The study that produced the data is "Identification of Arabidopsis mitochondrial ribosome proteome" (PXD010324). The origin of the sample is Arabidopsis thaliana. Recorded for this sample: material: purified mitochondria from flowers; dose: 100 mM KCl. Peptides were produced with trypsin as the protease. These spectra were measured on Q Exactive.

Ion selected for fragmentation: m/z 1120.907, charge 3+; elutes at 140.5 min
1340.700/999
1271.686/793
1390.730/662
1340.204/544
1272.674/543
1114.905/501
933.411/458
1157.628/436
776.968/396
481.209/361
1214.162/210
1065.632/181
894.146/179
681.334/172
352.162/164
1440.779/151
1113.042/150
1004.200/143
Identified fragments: 1065.632 -> y10, 776.968 -> y14²⁺, 1157.628 -> y21²⁺, 1214.162 -> y22²⁺, 1271.686 -> y23²⁺, 1340.204 -> y24²⁺, 1390.730 -> y25²⁺, 352.162 -> b3, 481.209 -> b4, 681.334 -> b6, 933.411 -> b8, 1114.905 -> prec-NH3³⁺, 1340.700 -> y24²⁺ M+1
Ranking:
1. GFFEVTHDISNLTC[+57.0215]ADFLRAPGVQTPVIVR with an M+1 precursor (85%)
Monoisotopic mass: 3358.7132 Da
Matched intensity: 83%
Order taken from the database: G1-F3, S10-D16, F17-A20, P21-R30